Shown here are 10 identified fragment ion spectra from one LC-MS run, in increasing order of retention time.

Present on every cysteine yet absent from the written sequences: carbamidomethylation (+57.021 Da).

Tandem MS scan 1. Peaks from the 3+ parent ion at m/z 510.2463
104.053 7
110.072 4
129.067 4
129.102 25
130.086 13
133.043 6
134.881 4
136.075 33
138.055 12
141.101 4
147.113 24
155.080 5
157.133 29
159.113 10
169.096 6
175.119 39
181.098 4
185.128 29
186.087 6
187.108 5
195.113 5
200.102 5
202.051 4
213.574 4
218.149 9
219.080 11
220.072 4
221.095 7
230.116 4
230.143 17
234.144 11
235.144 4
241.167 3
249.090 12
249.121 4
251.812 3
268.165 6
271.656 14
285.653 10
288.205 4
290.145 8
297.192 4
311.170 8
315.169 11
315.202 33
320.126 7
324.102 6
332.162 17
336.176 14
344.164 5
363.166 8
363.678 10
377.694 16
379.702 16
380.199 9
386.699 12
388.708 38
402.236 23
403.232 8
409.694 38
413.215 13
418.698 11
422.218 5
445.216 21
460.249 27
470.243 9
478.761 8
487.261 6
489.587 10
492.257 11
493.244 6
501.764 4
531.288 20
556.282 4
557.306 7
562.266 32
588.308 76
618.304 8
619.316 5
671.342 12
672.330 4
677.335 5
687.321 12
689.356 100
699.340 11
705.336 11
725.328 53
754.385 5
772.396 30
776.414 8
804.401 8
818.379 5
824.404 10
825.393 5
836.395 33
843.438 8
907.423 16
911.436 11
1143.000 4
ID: DRKSMSVYCSPAK [99%]
Assigned peaks:
y1+ 147.113
y2+ 218.149
y3+ 315.202
y4+ 402.236
y5+ 562.266
y6+ 725.328
y6++ 363.166
y7+ 824.404
y8+ 911.436
b4+ 487.261
b5+ 618.304
b6+ 705.336
b7+ 804.401
y1-H2O+ 129.102
y1-NH3+ 130.086
y3-H2O+ 297.192
b4-NH3+ 470.243
b6-H2O+ 687.321
b6-H2O++ 344.164
a6+ 677.335
a7+ 776.414
imm(M) 104.053
imm(C(cam)) 133.043
imm(Y) 136.075

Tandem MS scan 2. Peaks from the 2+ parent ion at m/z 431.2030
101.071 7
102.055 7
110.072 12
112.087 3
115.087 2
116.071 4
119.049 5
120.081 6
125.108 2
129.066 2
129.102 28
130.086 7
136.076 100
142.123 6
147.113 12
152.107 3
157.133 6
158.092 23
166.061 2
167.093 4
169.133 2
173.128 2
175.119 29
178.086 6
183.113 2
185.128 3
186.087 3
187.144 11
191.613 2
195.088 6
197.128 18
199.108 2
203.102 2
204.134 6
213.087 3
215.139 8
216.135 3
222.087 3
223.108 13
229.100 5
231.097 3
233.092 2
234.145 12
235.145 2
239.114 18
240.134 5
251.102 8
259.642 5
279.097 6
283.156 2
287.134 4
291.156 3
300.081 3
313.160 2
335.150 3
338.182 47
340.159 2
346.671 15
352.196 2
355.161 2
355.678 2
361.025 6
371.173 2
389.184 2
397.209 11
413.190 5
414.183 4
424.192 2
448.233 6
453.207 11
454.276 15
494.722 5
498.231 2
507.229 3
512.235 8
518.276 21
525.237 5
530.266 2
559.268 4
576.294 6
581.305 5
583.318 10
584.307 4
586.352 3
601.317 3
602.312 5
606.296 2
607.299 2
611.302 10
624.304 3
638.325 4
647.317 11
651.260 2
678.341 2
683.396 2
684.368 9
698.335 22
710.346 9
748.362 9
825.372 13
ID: YSVDYSK [99%]
Assigned peaks:
y1+ 147.113
y2+ 234.145
y3+ 397.209
y4+ 512.235
y5+ 611.302
y6+ 698.335
b2+ 251.102
y1-H2O+ 129.102
y1-NH3+ 130.086
y2-H2O+ 216.135
b2-H2O+ 233.092
a2+ 223.108
imm(Y) 136.076
Probably mixed in: ITHTGQVYDEKDYR (4+), giving y1+ 175.119, b2+ 215.139, y2+ 338.182, b3+ 352.196, y3+ 453.207, y4+ 581.305, b6+ 638.325, y5+ 710.346, y6+ 825.372

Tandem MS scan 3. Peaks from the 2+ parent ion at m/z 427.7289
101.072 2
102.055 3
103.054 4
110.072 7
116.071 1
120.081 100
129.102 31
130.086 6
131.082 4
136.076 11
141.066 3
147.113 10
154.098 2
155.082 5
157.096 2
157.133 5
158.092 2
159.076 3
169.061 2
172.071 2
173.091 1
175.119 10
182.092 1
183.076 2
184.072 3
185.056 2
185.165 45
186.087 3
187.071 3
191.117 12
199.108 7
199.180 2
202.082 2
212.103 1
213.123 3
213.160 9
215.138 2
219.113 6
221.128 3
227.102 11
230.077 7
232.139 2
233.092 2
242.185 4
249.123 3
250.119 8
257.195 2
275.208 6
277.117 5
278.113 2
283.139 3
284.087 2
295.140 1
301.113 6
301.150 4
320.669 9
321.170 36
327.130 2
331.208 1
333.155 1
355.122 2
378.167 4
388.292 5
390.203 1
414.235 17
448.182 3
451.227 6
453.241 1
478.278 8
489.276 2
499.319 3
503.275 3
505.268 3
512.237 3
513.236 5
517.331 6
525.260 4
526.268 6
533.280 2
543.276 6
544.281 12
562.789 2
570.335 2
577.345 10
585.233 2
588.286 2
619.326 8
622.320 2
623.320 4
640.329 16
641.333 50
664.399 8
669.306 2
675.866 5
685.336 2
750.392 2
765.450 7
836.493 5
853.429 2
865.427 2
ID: NYVFVGR [95%]
Assigned peaks:
y1+ 175.119
y2+ 232.139
y3+ 331.208
y4+ 478.278
y5+ 577.345
b2+ 278.113
b5+ 623.320
y1-NH3+ 158.092
a2+ 250.119
imm(F) 120.081
imm(Y) 136.076

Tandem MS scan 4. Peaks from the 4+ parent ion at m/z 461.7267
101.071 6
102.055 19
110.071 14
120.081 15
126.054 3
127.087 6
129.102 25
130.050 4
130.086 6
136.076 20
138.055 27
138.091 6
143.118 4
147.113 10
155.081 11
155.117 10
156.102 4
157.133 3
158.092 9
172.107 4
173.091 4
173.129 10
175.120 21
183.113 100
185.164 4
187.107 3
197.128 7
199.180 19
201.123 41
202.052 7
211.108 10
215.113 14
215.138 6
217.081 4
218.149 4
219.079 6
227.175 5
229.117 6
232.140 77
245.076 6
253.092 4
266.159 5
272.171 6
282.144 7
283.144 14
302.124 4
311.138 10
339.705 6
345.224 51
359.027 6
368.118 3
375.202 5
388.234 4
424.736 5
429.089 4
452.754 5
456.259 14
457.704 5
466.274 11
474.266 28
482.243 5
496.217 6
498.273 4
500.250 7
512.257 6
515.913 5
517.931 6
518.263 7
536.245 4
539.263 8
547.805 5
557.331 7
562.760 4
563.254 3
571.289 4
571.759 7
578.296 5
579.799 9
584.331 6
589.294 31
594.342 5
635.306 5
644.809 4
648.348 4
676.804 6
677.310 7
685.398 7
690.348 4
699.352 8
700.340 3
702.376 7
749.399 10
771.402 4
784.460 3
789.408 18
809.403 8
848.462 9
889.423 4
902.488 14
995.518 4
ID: EVAM(ox)DDHKLSLDELGR [99%]
Assigned peaks:
y1+ 175.120
y2+ 232.140
y3+ 345.224
y4+ 474.266
y5+ 589.294
y6+ 702.376
y7+ 789.408
y8+ 902.488
y10++ 584.331
y12++ 699.352
y14+++ 539.263
b2+ 229.117
b10++ 571.759
y1-NH3+ 158.092
y2-NH3+ 215.113
y4-H2O+ 456.259
y7-H2O+ 771.402
y12-H2O++ 690.348
b2-H2O+ 211.108
b3-H2O+ 282.144
b10-H2O++ 562.760
b12-H2O++ 676.804
a1+ 102.055
a2+ 201.123
internal-DE-CO 217.081
internal-AM(ox) 219.079
internal-DE 245.076
internal-DH 253.092
internal-HK 266.159
internal-DDH 368.118
internal-HKLS 466.274
internal-DDHK 496.217
imm(H) 110.071
b12-H2O++ isotope 677.310

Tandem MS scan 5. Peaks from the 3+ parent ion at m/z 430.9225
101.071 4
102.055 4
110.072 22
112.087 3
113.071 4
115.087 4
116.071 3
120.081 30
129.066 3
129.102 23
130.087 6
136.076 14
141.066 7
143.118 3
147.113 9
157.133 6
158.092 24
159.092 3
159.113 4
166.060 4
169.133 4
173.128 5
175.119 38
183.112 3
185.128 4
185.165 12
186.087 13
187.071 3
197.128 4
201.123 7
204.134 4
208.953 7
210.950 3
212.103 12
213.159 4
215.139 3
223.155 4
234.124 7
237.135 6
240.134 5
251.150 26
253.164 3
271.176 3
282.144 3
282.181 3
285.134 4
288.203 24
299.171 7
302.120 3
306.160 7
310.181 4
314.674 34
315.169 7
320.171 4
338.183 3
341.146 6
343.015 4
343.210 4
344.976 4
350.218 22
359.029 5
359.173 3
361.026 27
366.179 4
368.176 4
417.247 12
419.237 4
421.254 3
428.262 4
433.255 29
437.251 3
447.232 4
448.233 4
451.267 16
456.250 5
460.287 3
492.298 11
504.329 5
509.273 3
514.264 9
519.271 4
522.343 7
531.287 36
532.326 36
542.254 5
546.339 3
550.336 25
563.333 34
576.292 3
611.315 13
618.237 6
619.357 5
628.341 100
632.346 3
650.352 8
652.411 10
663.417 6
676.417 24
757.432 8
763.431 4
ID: LHVTVLPNELR [99%]
Assigned peaks:
y1+ 175.119
y2+ 288.203
y3+ 417.247
y4+ 531.287
y5+ 628.341
y5++ 314.674
b2+ 251.150
b3+ 350.218
b4+ 451.267
b5+ 550.336
b6+ 663.417
y1-NH3+ 158.092
y2-NH3+ 271.176
y4-NH3+ 514.264
y5-NH3+ 611.315
y5-NH3++ 306.160
b4-H2O+ 433.255
b5-H2O+ 532.326
a2+ 223.155
a5+ 522.343
internal-VT-CO 173.128
internal-VT-H2O 183.112
internal-VL-CO 185.165
internal-VT 201.123
internal-PN 212.103
internal-VL 213.159
internal-HV 237.135
internal-HVT-H2O 320.171
internal-HVT 338.183
internal-PNE 341.146
internal-HVTV 437.251
imm(E) 102.055
imm(H) 110.072
imm(R-NH3) 112.087

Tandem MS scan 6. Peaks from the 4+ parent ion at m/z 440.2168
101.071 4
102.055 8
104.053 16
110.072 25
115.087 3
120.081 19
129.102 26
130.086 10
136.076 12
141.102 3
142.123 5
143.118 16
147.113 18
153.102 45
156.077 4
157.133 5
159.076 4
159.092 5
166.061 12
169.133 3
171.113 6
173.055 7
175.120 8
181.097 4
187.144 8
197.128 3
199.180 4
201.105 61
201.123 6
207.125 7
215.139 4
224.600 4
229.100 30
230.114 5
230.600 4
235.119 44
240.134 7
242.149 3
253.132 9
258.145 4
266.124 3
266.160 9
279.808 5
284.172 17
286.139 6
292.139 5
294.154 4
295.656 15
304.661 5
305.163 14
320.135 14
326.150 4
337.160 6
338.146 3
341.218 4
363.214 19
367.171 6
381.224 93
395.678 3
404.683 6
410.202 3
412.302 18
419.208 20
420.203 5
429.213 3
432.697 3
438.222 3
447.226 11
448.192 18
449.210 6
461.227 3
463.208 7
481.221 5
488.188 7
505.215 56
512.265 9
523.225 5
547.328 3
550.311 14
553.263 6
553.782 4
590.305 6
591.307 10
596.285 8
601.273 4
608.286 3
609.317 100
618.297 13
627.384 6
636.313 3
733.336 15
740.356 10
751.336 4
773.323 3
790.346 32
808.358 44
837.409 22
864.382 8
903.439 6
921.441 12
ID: EAHQGLDGLPMPMPHK [99%]
Assigned peaks:
y1+ 147.113
y2+ 284.172
y3+ 381.224
y4+ 512.265
y5+ 609.317
y5++ 305.163
y6+ 740.356
y7+ 837.409
y7++ 419.208
y7+++ 279.808
b3+ 338.146
b5+ 523.225
b6+ 636.313
b7+ 751.336
b8+ 808.358
b8++ 404.683
b9+ 921.441
b9++ 461.227
y1-H2O+ 129.102
y1-NH3+ 130.086
y2-H2O+ 266.160
y3-H2O+ 363.214
y10-NH3++ 553.263
b3-H2O+ 320.135
b4-H2O+ 448.192
b4-H2O++ 224.600
b5-H2O+ 505.215
b6-H2O+ 618.297
b8-H2O+ 790.346
b8-H2O++ 395.678
b9-H2O+ 903.439
a1+ 102.055
internal-GL-CO 143.118
internal-GL 171.113
internal-DG 173.055
internal-PM-CO 201.105
internal-PH-CO 207.125
internal-PM 229.100
internal-PH 235.119
internal-HQ 266.124
internal-GLD 286.139
internal-PMP 326.150
internal-AHQ 337.160
imm(Q) 101.071
imm(M) 104.053
imm(H) 110.072

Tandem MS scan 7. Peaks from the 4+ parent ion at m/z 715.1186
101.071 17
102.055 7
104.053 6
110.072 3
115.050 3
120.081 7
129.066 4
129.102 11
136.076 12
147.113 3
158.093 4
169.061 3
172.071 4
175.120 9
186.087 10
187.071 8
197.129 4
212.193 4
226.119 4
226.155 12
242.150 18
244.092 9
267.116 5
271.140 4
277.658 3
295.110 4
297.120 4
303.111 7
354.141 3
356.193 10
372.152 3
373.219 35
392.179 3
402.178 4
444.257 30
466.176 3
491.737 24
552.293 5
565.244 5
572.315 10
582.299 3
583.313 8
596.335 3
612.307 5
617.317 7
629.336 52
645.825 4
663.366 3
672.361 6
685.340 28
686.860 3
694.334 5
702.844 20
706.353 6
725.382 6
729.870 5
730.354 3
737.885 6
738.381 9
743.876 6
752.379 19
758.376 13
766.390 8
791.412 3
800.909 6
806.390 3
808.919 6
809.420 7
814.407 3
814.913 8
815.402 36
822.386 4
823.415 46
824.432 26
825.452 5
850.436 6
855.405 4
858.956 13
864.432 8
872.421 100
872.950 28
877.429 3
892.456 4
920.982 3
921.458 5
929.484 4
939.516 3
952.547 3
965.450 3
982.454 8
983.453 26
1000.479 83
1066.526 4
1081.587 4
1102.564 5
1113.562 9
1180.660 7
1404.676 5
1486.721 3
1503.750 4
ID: AGIPKEEVKEVYMGNVIQGGEGQAPTR [99%]
Assigned peaks:
y1+ 175.120
y3+ 373.219
y4+ 444.257
y5+ 572.315
y6+ 629.336
y7+ 758.376
y8+ 815.402
y9+ 872.421
y10+ 1000.479
y11+ 1113.562
b2+ 129.066
b3+ 242.150
b6+ 596.335
b7+ 725.382
b9+ 952.547
b10+ 1081.587
b11+ 1180.660
b12++ 672.361
b13++ 737.885
b14++ 766.390
b15++ 823.415
b16++ 872.950
b16+++ 582.299
b17++ 929.484
y1-NH3+ 158.093
y3-NH3+ 356.193
y5-H2O++ 277.658
y6-NH3+ 612.307
y10-NH3+ 983.453
y10-H2O++ 491.737
b15-H2O++ 814.407
b16-NH3++ 864.432
b17-NH3++ 920.982
a2+ 101.071
internal-GG 115.050
internal-GE-H2O 169.061
internal-GN 172.071
internal-QG 186.087
internal-GE 187.071
internal-PK 226.155
internal-GGE 244.092
internal-YM-CO 267.116
internal-GNV 271.140
internal-YM 295.110
internal-MGN 303.111
internal-QGGE 372.152
internal-EVY 392.179
internal-MGNV 402.178
internal-YMGN 466.176
imm(E) 102.055
imm(M) 104.053
imm(Y) 136.076
b13++ isotope 738.381

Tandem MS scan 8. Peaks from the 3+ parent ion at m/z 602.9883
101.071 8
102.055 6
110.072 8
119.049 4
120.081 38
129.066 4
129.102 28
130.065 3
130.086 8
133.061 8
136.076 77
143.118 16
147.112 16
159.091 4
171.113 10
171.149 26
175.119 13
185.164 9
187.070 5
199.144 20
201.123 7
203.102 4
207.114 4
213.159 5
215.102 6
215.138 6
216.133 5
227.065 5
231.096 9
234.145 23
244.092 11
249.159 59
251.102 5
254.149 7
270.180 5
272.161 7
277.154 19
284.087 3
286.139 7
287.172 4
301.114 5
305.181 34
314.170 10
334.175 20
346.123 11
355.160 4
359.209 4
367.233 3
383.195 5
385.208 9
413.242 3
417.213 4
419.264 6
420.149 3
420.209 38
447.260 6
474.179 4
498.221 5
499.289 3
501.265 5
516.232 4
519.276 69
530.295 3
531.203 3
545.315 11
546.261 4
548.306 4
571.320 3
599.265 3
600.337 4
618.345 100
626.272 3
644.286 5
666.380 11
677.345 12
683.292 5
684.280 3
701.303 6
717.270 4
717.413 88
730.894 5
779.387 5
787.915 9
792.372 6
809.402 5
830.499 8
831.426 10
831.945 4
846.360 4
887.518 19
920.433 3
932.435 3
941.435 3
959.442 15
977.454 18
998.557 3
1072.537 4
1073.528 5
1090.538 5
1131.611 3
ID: YLGLTEDQGLVVVDASK [99%]
Assigned peaks:
y1+ 147.112
y2+ 234.145
y3+ 305.181
y4+ 420.209
y5+ 519.276
y6+ 618.345
y7+ 717.413
y7++ 359.209
y8+ 830.499
y9+ 887.518
b2+ 277.154
b3+ 334.175
b4+ 447.260
b5+ 548.306
b6+ 677.345
b7+ 792.372
b8+ 920.433
b9+ 977.454
b10+ 1090.538
y1-H2O+ 129.102
y1-NH3+ 130.086
y2-H2O+ 216.133
y3-H2O+ 287.172
y5-H2O+ 501.265
y6-H2O+ 600.337
y10-NH3+ 998.557
y10-H2O++ 499.289
b5-H2O+ 530.295
b9-H2O+ 959.442
b10-H2O+ 1072.537
a2+ 249.159
a4+ 419.264
internal-LG-CO 143.118
internal-LG 171.113
internal-VV-CO 171.149
internal-LV-CO 185.164
internal-DA 187.070
internal-VV 199.144
internal-TE-CO 203.102
internal-LV 213.159
internal-VD 215.102
internal-LT 215.138
internal-TE 231.096
internal-DQ 244.092
internal-GLT-H2O 254.149
internal-GLV 270.180
internal-GLT 272.161
internal-VDA 286.139
internal-DQG 301.114
internal-VVD 314.170
internal-TED 346.123
internal-VVDA 385.208
internal-TEDQ 474.179
imm(Q) 101.071
imm(E) 102.055
imm(Y) 136.076

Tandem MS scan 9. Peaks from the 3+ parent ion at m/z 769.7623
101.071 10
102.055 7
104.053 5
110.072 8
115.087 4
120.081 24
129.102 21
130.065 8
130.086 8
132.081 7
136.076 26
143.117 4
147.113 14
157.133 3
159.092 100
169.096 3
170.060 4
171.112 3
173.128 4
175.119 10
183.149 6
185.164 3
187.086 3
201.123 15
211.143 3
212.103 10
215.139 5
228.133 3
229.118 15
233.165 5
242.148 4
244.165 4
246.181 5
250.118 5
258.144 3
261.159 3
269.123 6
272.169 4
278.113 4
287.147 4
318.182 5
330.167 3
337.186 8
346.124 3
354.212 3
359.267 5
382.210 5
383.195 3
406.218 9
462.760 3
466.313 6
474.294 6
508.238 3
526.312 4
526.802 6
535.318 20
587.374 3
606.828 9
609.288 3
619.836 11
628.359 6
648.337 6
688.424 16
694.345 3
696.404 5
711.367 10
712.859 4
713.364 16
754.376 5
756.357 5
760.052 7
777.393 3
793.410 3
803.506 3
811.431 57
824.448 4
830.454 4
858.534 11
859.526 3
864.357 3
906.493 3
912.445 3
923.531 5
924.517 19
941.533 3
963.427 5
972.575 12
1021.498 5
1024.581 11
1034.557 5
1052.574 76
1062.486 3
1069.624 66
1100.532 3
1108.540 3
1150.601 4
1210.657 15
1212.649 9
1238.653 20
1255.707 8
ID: RPLVTEDIQWPNGITLDLVK [99%]
Assigned peaks:
y1+ 147.113
y2+ 246.181
y3+ 359.267
y4+ 474.294
y5+ 587.374
y6+ 688.424
y8+ 858.534
y9+ 972.575
y10+ 1069.624
y10++ 535.318
y11+ 1255.707
y11++ 628.359
b4+ 466.313
b6+ 696.404
b7+ 811.431
b7++ 406.218
b8+ 924.517
b8++ 462.760
b9+ 1052.574
b10+ 1238.653
b10++ 619.836
y1-H2O+ 129.102
y1-NH3+ 130.086
y10-H2O++ 526.312
y10-NH3++ 526.802
b3-H2O++ 175.119
b7-H2O+ 793.410
b8-H2O+ 906.493
b9-H2O+ 1034.557
a9+ 1024.581
a10+ 1210.657
internal-GI-CO 143.117
internal-GI 171.112
internal-VT-CO 173.128
internal-PL-CO 183.149
internal-VT 201.123
internal-PL 211.143
internal-PN 212.103
internal-IT 215.139
internal-DI 229.118
internal-IQ 242.148
internal-PNG 269.123
internal-VTE 330.167
internal-TED 346.124
internal-PNGI 382.210
imm(Q) 101.071
imm(E) 102.055
imm(W) 159.092

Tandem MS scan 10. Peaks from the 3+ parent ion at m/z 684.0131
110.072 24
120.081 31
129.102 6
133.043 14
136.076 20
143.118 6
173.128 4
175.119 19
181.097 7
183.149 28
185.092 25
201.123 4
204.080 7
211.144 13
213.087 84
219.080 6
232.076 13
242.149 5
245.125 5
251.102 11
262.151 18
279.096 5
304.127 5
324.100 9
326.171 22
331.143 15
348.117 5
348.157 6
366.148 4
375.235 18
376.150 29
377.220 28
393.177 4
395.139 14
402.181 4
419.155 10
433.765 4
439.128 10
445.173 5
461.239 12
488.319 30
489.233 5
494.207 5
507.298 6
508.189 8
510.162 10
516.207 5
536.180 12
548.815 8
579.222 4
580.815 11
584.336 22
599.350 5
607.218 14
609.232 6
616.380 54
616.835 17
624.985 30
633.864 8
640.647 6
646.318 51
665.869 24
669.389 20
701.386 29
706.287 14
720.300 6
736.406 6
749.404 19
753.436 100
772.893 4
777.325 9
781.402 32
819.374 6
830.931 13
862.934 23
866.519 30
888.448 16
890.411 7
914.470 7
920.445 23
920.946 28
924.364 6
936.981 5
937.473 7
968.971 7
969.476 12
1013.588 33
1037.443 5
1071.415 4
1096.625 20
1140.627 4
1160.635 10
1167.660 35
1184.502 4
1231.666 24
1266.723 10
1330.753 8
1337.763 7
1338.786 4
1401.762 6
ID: LPDYCAVAM(ox)FIHQLLSR [99%]
Assigned peaks:
y1+ 175.119
y2+ 262.151
y3+ 375.235
y4+ 488.319
y5+ 616.380
y6+ 753.436
y6++ 377.220
y7+ 866.519
y7++ 433.765
y8+ 1013.588
y8++ 507.298
y9+ 1160.635
y9++ 580.815
y10+ 1231.666
y11++ 665.869
y12+ 1401.762
y12++ 701.386
y13++ 781.402
y14++ 862.934
y15++ 920.445
y16++ 968.971
y16+++ 646.318
b2+ 211.144
b3+ 326.171
b4+ 489.233
b6+ 720.300
b7+ 819.374
b8+ 890.411
b9+ 1037.443
b10+ 1184.502
y2-NH3+ 245.125
y5-NH3+ 599.350
y6-NH3+ 736.406
y9-CH4SO+ 1096.625
y9-CH4SO++ 548.815
y10-CH4SO+ 1167.660
y11-CH4SO+ 1266.723
y12-CH4SO+ 1337.763
y12-CH4SO++ 669.389
y13-CH4SO++ 749.404
y13-NH3++ 772.893
y14-CH4SO++ 830.931
y15-CH4SO++ 888.448
y16-CH4SO++ 936.981
a2+ 183.149
a4+ 461.239
internal-LS-CO 173.128
internal-PD-CO 185.092
internal-LS 201.123
internal-CA-CO 204.080
internal-PD 213.087
internal-AM(ox) 219.080
internal-CA 232.076
internal-QL 242.149
internal-DY-CO 251.102
internal-DY 279.096
internal-YC 324.100
internal-CAV 331.143
internal-AM(ox)F 366.148
internal-PDY 376.150
internal-YCA 395.139
internal-CAVA 402.181
internal-DYC 439.128
internal-YCAV 494.207
internal-DYCA 510.162
internal-PDYC 536.180
internal-PDYCA 607.218
internal-PDYCAV 706.287
imm(H) 110.072
imm(F) 120.081
imm(C(cam)) 133.043
imm(Y) 136.076
y15++ isotope 920.946
y16++ isotope 969.476

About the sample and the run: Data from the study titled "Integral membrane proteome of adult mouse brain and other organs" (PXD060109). Organism: Mus musculus. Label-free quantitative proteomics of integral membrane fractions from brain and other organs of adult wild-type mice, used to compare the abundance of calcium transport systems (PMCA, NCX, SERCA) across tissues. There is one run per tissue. Recorded for this sample: genotype: wild type; material: skeletal muscle; extract: integral membrane fraction (carbonate-extracted); time: adult. The digesting enzyme was trypsin.